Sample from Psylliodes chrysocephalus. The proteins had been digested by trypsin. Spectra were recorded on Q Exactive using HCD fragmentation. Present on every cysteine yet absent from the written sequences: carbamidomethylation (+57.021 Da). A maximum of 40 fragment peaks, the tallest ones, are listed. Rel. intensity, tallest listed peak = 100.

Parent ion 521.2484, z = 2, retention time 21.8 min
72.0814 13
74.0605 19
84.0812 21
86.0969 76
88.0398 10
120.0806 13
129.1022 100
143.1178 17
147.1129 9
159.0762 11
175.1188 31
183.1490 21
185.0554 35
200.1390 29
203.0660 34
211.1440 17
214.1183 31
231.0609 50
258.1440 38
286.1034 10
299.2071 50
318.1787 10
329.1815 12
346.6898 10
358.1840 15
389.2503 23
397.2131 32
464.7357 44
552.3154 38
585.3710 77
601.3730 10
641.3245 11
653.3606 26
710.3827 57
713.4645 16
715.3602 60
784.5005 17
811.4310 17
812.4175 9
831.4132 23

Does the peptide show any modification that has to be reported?
No, none to report.

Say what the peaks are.
86.0969 [imm(L/I)], 710.3827 [y(6)], 231.0609 [b(2)], 552.3154 [y(4)], 203.0660 [a(2)], 397.2131 [y(7)-H2O²⁺], 175.1188 [y(1)], 653.3606 [y(5)], 389.2503 [y(3)], 74.0605 [imm(T)], 811.4310 [y(7)], 346.6898 [y(6)-H2O²⁺], 88.0398 [a(1)], 318.1787 [y(5)-H2O²⁺]

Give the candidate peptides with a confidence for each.
DDTGTYTIR
Assignment confidence: very strong
Probable co-eluting peptide: SGLAKPLLSR/2 at m/z 521.32, with 258.1440 [b(3)], 329.1815 [b(4)], 585.3710 [y(5)], 713.4645 [y(6)], 784.5005 [y(7)]